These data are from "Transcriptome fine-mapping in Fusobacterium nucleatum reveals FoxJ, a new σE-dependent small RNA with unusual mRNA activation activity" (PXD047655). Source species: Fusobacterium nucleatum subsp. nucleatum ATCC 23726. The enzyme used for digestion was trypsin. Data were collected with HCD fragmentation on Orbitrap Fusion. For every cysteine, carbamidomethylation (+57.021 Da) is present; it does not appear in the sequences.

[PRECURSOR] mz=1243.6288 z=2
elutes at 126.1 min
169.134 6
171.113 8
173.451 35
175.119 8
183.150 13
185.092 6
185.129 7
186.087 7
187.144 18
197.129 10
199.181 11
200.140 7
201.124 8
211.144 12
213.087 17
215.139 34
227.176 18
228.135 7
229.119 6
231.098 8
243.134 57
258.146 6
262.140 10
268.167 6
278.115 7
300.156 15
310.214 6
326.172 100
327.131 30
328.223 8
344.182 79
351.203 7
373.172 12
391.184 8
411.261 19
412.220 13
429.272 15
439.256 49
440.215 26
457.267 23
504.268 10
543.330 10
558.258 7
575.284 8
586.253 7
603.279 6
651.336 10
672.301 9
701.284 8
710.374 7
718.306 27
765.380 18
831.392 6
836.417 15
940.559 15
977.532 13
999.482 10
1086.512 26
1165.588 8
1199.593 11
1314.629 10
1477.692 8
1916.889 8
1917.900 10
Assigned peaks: y2 at 262.140 | y3 at 391.184 | y4 at 504.268 | y5 at 651.336 | y6 at 765.380 | y7 at 836.417 | y8 at 999.482 | y9 at 1086.512 | y10 at 1199.593 | y11 at 1314.629 | y12 at 1477.692 | y16 at 1916.889 | b2 at 243.134 | b3 at 344.182 | b4 at 457.267 | y3-H2O at 373.172 | b3-H2O at 326.172 | b4-H2O at 439.256 | a2 at 215.139 | a4 at 429.272 | int IP-CO at 183.150 | int PD-CO at 185.092 | int AN at 186.087 | int II-CO at 199.181 | int NL-CO at 200.140 | int IS at 201.124 | int IP at 211.144 | int PD at 213.087 | int II at 227.176 | int NL at 228.135 | int DI at 229.119 | int ET at 231.098 | int TII-H2O at 310.214 | int PDN at 327.131 | int TII at 328.223 | int IPDN at 440.215 | int PDNLY at 603.279 | int PDNLYD at 718.306 | y16 isotope at 1917.900
Peptide call: LETIIPDNLYDISYANFIEDK (fairly high)
Modifications: none | Theoretical neutral mass: 2485.2264 Da | Cleavages seen: 15 of 20 | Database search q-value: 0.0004 | Protein: Peptidase, S9A/B/C family, catalytic domain protein (dap2, D5RCG9) | Residues: 244-264 | Organism: Fusobacterium nucleatum